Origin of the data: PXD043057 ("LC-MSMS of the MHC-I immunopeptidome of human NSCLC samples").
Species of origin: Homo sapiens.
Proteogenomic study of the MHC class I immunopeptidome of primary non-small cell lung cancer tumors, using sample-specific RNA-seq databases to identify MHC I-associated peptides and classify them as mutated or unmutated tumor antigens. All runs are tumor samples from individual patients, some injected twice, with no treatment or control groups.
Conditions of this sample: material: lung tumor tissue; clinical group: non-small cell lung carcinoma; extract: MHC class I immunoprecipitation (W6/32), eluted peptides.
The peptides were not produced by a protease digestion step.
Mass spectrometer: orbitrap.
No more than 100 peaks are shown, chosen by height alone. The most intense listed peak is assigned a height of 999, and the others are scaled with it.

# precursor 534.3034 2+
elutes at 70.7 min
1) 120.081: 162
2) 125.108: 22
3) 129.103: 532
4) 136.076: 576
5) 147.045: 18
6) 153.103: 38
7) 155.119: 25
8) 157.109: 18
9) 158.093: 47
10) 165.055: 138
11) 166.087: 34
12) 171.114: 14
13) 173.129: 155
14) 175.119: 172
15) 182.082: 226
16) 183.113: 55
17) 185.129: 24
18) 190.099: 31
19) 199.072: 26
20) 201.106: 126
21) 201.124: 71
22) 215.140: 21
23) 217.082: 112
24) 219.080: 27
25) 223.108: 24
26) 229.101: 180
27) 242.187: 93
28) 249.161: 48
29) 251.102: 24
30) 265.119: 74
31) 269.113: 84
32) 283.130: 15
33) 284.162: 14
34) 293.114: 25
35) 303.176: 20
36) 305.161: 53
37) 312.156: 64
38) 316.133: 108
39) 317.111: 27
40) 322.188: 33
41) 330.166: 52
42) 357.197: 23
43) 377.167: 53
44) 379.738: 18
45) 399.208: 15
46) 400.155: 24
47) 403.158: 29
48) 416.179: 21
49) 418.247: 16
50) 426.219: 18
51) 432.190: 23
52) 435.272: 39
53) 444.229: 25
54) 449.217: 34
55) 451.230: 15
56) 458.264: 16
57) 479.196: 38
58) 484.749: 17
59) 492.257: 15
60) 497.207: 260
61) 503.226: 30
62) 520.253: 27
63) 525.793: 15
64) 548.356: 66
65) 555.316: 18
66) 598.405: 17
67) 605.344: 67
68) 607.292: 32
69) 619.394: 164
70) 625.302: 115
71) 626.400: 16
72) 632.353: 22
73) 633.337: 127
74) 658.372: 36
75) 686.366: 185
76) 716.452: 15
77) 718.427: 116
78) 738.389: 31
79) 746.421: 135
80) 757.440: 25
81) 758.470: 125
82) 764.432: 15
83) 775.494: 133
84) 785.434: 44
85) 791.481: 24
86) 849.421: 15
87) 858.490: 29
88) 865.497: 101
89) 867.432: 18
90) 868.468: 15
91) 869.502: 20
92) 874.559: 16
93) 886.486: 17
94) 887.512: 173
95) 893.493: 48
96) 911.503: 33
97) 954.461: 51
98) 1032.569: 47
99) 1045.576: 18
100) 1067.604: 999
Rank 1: YERAIIFR - 0.99
PTMs: none; Chemical formula: C50H78N14O12; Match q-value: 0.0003; Protein's organism: Homo sapiens; Neutral mass: 1066.592 Da
Peaks accounted for: y1 +R at 175.12, y2 +F at 322.19, y3 +I at 435.27, y4 +I at 548.36, y5 +A at 619.39, y6 +R at 775.49, b2 +YE at 293.11, b3 +R at 449.22, b4 +A at 520.25, b5 +I at 633.34, b6 +I at 746.42, b7 +F at 893.49, y1-H2O at 157.11, y1-NH3 at 158.09, y2-NH3 at 305.16, y3-NH3 at 418.25, y6-NH3 at 758.47, y6-NH3 2+ at 379.74, y7-NH3 at 887.51, b3-NH3 at 432.19, b4-NH3 at 503.23, a2 at 265.12, a4 at 492.26, a5 at 605.34, a6 at 718.43, a7 at 865.50, prec-NH3 2+ at 525.79, prec at 1067.60, immonium F at 120.08, immonium Y at 136.08